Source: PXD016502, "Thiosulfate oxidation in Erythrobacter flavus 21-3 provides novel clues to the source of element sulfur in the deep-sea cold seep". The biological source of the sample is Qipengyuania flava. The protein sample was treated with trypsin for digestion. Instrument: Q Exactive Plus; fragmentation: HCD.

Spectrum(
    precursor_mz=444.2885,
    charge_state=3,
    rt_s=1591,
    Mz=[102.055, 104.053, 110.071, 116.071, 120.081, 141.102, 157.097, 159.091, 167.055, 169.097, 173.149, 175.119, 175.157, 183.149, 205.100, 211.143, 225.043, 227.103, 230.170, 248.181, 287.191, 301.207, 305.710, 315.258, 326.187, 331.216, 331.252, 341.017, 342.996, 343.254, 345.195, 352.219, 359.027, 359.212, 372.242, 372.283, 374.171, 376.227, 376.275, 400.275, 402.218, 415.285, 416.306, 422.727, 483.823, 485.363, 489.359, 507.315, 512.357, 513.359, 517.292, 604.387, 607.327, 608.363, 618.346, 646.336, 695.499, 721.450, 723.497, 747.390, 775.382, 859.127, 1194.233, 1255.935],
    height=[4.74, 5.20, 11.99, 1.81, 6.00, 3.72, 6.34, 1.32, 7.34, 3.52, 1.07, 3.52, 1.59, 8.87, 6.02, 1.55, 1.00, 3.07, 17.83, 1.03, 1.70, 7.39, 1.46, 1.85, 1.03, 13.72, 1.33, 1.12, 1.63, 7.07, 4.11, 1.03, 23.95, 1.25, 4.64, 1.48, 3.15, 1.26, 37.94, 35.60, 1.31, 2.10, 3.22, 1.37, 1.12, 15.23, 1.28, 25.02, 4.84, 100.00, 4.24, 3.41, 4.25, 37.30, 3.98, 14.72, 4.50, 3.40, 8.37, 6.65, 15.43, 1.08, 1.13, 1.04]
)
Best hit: (+229.16)-IGLPITMK(+229.16)
Confidence: 0.99
Other candidates: none close
Calculated monoisotopic mass: 1329.8460 Da; Mass error: -1.7 ppm; Share of listed intensity explained: 61%; Cleavages seen: 7 of 7
Identified fragments: 104.053: imm(M); 183.149: internal LP-CO; 211.143: internal LP; 230.170: tag ion; 315.258: a1; 343.254: b1; 352.219: y4-H2O^2; 372.283: a2; 376.275: y1; 400.275: b2; 485.363: a3; 507.315: y2; 513.359: b3; 608.363: y3; 695.499: a5; 721.450: y4; 723.497: b5